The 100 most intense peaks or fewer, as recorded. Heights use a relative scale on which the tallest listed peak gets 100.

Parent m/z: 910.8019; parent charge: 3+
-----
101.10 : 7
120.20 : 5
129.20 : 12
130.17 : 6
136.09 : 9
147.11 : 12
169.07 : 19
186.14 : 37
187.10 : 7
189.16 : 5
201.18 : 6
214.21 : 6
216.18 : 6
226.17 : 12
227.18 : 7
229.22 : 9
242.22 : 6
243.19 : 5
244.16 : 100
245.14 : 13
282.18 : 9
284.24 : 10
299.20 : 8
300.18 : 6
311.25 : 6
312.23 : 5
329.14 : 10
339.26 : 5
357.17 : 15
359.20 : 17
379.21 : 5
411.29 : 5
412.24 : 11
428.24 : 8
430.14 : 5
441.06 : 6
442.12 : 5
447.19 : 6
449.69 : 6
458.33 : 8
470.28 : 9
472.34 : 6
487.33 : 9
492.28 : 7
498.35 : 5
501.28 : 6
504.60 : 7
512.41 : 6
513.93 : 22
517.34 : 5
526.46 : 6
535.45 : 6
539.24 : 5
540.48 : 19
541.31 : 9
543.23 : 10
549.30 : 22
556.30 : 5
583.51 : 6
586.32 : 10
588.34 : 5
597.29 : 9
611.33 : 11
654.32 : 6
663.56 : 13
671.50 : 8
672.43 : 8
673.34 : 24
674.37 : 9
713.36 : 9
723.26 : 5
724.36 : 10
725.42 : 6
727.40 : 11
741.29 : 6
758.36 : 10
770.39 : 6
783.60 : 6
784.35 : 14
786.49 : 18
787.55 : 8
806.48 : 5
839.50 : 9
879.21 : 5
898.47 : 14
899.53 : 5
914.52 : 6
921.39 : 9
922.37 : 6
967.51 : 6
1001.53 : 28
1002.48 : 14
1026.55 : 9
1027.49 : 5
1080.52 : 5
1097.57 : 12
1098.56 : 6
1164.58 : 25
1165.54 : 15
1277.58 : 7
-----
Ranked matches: {"STLK(cam)PEGQQALDQLYSQLSNLDPK": "70%"}
Precursor neutral mass: 2729.384 Da
Fragment annotation:
mz,ion
147.11,y1 +K
244.16,y2 +P
359.20,y3 +D
472.34,y4 +L
586.32,y5 +N
673.34,y6 +S
786.49,y7 +L
914.52,y8 +Q
1001.53,y9 +S
501.28,y9^2+
1164.58,y10 +Y
1277.58,y11 +L
189.16,b2 +ST
487.33,b4 +LK(cam)
713.36,b6 +PE
357.17,b6^2+
770.39,b7 +G
898.47,b8 +Q
1026.55,b9 +Q
513.93,b9^2+
1097.57,b10 +A
549.30,b10^2+
663.56,b12^2+ +LD
727.40,b13^2+ +Q
784.35,b14^2+ +L
129.20,y1-18
226.17,y2-18
470.28,b4-17
1080.52,b10-17
556.30,a5
136.09,immonium Y
674.37,y6 isotope
787.55,y7 isotope
899.53,b8 isotope
1002.48,y9 isotope
1027.49,b9 isotope
1098.56,b10 isotope
1165.54,y10 isotope

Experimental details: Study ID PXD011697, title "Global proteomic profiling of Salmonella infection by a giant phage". Experimental condition: organism: Salmonella enterica serovar Typhimurium; material: cells; medium: M9CA medium with glucose. The digesting enzyme was trypsin. Run on Orbitrap Fusion Lumos. MS2 resolution: low (0.5 m/z tolerance).